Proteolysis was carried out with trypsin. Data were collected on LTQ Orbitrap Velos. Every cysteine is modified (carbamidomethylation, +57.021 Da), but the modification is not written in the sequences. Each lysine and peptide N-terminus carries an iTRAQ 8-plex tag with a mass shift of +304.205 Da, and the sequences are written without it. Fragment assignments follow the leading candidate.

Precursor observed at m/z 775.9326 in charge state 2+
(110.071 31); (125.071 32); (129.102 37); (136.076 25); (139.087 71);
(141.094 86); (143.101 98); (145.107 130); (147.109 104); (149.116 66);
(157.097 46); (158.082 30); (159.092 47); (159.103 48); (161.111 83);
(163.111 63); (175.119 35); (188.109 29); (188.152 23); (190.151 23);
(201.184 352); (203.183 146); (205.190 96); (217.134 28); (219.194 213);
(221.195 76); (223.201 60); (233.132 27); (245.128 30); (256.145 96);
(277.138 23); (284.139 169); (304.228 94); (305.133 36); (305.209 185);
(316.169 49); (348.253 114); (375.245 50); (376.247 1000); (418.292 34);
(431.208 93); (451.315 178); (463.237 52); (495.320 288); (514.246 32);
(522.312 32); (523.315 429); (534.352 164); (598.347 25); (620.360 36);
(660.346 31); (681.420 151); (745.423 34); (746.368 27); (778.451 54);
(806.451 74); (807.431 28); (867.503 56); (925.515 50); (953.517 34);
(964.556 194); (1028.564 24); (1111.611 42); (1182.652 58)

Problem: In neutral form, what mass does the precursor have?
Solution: The m/z less the proton mass (1.00728), all multiplied by 2, is 1549.851 Da.

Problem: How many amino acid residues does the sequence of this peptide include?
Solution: 7 residues long.

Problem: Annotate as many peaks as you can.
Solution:
b1 376.247
b2 523.315
a2 495.320
y5-CH4SO 964.556
intact tag 305.209
y1 451.315
y2-CH4SO 534.352
y3-CH4SO 681.420
a1 348.253
int FPW 431.208
b4 806.451
y4-CH4SO 867.503
a4 778.451
a5 925.515
imm W 159.092
y6-CH4SO 1111.611
b3 620.360
y3 745.423
b5 953.517
y2 598.347
y5 1028.564

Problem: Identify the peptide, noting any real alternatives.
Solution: AFPWFM[+15.9949]K, 0.99

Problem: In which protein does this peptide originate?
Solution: Protochlorophyllide reductase (PTTT1_LOCUS38559, A0A8J9X6P2), residues 46 to 52.